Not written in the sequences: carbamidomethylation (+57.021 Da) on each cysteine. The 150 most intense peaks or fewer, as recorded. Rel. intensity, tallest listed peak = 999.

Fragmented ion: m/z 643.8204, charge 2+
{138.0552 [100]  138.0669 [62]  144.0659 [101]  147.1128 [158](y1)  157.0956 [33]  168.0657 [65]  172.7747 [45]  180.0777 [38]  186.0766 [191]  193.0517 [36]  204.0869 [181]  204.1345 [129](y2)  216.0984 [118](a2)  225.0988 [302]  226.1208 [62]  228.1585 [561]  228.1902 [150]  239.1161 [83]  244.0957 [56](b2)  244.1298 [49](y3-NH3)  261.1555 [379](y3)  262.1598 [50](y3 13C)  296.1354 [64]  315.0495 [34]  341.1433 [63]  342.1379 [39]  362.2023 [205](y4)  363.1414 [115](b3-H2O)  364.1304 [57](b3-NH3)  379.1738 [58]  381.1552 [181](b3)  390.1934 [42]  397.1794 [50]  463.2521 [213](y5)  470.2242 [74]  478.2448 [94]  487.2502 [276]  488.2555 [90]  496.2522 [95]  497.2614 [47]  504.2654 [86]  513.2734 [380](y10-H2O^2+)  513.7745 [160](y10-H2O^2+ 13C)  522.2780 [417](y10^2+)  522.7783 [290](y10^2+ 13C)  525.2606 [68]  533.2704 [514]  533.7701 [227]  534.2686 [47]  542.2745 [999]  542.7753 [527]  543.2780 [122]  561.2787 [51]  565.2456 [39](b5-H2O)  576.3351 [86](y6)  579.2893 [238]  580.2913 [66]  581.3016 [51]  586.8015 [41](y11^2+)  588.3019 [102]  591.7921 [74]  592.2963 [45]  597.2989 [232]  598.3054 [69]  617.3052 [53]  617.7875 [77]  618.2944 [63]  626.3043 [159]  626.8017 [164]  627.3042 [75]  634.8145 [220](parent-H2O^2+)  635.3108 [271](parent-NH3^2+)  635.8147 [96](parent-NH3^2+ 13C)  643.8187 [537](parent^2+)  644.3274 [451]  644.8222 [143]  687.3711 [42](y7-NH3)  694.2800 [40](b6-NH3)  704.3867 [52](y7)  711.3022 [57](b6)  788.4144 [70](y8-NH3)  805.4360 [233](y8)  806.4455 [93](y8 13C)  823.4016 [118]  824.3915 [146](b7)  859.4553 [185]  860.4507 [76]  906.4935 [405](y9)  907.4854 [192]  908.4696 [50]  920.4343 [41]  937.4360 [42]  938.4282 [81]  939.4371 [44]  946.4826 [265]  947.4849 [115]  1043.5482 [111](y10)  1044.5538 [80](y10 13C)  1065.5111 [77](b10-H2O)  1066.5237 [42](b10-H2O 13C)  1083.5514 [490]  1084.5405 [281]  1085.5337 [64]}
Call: NEHTTQITTGGK (confident)
PTMs: none
Formula: C52H87N17O21
Monoisotopic mass: 1285.6262 Da
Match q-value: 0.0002
Species: Equus caballus

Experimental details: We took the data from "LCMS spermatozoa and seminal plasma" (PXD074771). The biological material was derived from Equus caballus. The sample: material: spermatozoa (semen pellet). The enzyme used for digestion was trypsin. Mass spectrometer Q Exactive HF, fragmentation HCD.